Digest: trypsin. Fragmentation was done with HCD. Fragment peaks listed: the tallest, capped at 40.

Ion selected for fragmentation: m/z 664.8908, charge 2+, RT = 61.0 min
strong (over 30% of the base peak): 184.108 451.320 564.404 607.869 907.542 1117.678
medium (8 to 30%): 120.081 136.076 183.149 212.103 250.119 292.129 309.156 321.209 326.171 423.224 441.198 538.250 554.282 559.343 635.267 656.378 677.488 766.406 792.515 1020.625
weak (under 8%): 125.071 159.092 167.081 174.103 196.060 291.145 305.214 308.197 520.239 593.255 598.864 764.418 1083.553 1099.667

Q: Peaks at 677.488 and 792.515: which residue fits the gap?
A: The match is aspartate (D): gap 115.027, residue mass 115.027.

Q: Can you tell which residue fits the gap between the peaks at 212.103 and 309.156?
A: The residue matching the gap of 97.053 is proline (P), residue mass 97.053.

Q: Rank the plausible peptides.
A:
1. NPPIDDLIK(tmtpro) [almost certain]

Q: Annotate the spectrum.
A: y1 (451.320), y2 (564.404), y3 (677.488), y4 (792.515), y5 (907.542), y6 (1020.625), y7 (1117.678), y7²⁺ (559.343), y8²⁺ (607.869), b2 (212.103), b3 (309.156), y7-H2O (1099.667), y8-H2O²⁺ (598.864), b3-H2O (291.145), b3-NH3 (292.129), b5-NH3 (520.239), b6-NH3 (635.267), a2 (184.108), precursor-NH3²⁺ (656.378), internal PPI (308.197), internal PID (326.171), internal PPID (423.224), internal PIDD (441.198), internal PPIDD (538.250), internal PIDDL (554.282), intact tag (305.214)

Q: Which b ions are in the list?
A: b2 and b3.

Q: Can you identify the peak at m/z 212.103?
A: m/z 212.103 = b2; the first 2 residues (NP), charge 1+.

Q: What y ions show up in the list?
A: y1, y2, y3, y4, y5, y6, y7 and y8.

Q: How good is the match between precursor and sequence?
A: The calculated m/z equals 664.8909; accordingly, the error equals -0.1 ppm.